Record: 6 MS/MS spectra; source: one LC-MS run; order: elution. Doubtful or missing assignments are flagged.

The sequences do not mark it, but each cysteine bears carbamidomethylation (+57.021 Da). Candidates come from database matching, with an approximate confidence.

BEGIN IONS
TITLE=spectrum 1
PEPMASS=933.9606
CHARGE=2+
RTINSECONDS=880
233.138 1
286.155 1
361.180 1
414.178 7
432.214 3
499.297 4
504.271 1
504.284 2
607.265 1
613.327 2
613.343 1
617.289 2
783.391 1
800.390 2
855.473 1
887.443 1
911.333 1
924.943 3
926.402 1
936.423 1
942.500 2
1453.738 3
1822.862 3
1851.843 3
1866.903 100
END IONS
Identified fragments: b4 (414.178), y4 (499.297), y5 (613.343), y7 (855.473), precursor-H2O^2 (924.943), y8 (942.500), y13 (1453.738), precursor (1866.903)
Likeliest peptide: PMANPSNNVSEINPNLR, 90%
PTMs: none | Precursor error: +0.7 ppm | Intensity explained: 81%

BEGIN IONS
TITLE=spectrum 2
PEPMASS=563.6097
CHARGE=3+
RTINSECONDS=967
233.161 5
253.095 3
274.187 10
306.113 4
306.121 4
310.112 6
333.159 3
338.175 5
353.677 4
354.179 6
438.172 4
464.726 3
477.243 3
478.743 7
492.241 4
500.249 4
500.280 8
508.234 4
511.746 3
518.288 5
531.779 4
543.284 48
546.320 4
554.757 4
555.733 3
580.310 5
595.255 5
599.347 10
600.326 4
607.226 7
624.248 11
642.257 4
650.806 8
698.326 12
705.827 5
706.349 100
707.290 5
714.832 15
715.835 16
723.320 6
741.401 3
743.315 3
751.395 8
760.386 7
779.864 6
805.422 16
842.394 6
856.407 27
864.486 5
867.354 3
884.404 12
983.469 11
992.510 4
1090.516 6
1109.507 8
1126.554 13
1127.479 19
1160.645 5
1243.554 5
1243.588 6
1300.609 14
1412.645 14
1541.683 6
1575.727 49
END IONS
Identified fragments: a2 (233.161), int. HD (253.095), y2 (274.187), int. GHD (310.112), y6^2 (353.677), int. QGHD (438.172), b8^2 (492.241), y5 (543.284), y11^2 (650.806), b6 (698.326), y12-H2O^2 (705.827), y6 (706.349), y12^2 (714.832), y13-NH3^2 (779.864), y7 (805.422), a7 (856.407), b7 (884.404), b8 (983.469), y10 (1243.588), y11 (1300.609), y13 (1575.727)
Likeliest peptide: IFQGHDWVYGT[Dehydrated]EVR, 35%; LFQGHDWVYGT[Dehydrated]EVR, 35%; IFQGHDWVYGTE[Dehydrated]VR, 15%

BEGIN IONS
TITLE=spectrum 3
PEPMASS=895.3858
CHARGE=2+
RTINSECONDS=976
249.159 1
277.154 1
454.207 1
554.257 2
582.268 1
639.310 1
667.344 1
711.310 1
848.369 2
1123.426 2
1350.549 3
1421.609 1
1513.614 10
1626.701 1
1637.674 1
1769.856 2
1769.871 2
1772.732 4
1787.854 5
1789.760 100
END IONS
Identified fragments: a2 (249.159), b2 (277.154), y3 (454.207), b4 (554.257), y4 (582.268), b5 (667.344), y5 (711.310), y6 (848.369), y8 (1123.426), y10 (1350.549), y11 (1513.614), y12 (1626.701), precursor (1789.760)
Likeliest peptide: YIYNICDHEQCFK, 99%
PTMs: only the fixed ones | Precursor error: -1.6 ppm | Intensity explained: 89%

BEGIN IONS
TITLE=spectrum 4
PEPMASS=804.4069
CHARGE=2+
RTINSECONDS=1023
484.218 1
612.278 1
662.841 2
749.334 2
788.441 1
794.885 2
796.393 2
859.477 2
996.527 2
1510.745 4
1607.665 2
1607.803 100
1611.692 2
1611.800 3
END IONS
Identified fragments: b4 (484.218), b5 (612.278), y11^2 (662.841), b6 (749.334), y6 (788.441), y7 (859.477), y8 (996.527), y12 (1510.745), precursor (1607.803)
Likeliest peptide: PWAEQHAWTVNLR, 90%
PTMs: none | Precursor error: -0.8 ppm | Intensity explained: 92%

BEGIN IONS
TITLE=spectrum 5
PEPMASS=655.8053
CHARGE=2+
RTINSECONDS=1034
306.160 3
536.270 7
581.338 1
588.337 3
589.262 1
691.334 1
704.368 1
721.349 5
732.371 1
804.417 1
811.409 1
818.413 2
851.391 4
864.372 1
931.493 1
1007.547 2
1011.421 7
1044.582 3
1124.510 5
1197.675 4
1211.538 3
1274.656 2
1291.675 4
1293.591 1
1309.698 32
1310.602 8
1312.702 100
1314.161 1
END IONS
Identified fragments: y4 (536.270), b5 (589.262), y6 (851.391), y7 (1011.421), y8 (1124.510), y9 (1211.538), precursor (1310.602)
Likeliest peptide: VSLCEWPYEK, 90%
PTMs: only the fixed ones | Precursor error: -4.0 ppm | Intensity explained: 17%

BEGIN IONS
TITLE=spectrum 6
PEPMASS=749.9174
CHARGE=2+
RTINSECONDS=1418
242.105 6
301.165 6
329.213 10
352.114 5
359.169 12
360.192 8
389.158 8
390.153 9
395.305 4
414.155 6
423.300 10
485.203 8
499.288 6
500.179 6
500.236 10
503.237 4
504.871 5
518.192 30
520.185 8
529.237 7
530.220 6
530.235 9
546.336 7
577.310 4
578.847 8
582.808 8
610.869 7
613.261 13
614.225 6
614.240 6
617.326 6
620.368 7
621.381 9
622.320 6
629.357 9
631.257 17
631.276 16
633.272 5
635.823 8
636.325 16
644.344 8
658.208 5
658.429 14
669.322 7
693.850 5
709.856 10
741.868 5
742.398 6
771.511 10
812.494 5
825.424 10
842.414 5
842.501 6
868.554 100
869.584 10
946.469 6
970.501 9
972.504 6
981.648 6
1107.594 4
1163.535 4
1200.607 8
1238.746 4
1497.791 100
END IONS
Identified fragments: int. PLLV (423.300), b4-H2O (500.179), int. EQEL (500.236), b4 (518.192), y11-H2O^2 (610.869), b5-H2O (613.261), b5 (631.276), y6 (658.429), y7 (771.511), y8 (868.554), y9 (981.648), y11 (1238.746)
Likeliest peptide: MEQELPLLVVATR, 90%
PTMs: none | Precursor error: -1.5 ppm | Intensity explained: 33%

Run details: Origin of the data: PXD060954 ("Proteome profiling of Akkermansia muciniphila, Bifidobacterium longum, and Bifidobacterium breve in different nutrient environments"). Source organism: Akkermansia muciniphila ATCC BAA-835. The sample: strain: ATCC BAA-835; treatment: monoculture; medium: BHI base medium; material: cell pellet; time: 24 h. enzyme=trypsin. Instrument of acquisition: timsTOF Pro.